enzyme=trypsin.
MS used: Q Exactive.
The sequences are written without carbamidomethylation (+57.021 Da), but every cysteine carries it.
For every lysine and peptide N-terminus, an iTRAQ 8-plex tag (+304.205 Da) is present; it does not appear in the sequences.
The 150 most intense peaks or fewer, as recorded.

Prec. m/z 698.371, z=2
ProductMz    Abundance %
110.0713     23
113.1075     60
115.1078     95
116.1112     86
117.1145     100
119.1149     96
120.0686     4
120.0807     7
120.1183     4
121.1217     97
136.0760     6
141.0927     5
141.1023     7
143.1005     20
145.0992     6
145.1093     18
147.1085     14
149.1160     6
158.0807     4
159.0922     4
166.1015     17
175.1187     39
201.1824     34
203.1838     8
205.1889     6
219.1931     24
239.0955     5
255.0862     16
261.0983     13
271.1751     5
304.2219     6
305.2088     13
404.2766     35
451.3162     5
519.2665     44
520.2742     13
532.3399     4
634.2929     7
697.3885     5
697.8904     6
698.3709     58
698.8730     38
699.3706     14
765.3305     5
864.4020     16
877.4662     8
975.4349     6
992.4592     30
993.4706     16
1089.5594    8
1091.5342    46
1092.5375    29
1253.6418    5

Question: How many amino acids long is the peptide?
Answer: Length: 9 residues.

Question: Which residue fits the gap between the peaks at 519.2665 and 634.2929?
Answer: Measured gap 115.0264 versus residue mass 115.0269: a match to aspartate (D).

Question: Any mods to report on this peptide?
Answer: None.

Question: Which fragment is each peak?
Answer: 175.1187 = y_1 +R, 519.2665 = y_4 +ACL, 634.2929 = y_5 +D, 765.3305 = y_6 +M, 864.4020 = y_7 +V, 992.4592 = y_8 +Q, 404.2766 = b_1 +V, 532.3399 = b_2 +Q, 877.4662 = b_5 +VMD, 271.1751 = y_2-NH3, 975.4349 = y_8-NH3, 698.3709 = p++, 305.2088 = tag ion, 113.1075 = reporter, 115.1078 = reporter, 116.1112 = reporter, 117.1145 = reporter, 119.1149 = reporter, 120.1183 = reporter, 121.1217 = reporter, 520.2742 = y_4 iso1, 698.8730 = p++ iso1, 699.3706 = p++ iso2, 993.4706 = y_8 iso1

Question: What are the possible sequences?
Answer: VQVMDACLR
Chance of being right: 99%

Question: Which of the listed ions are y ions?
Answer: y1, y4, y5, y6, y7 and y8.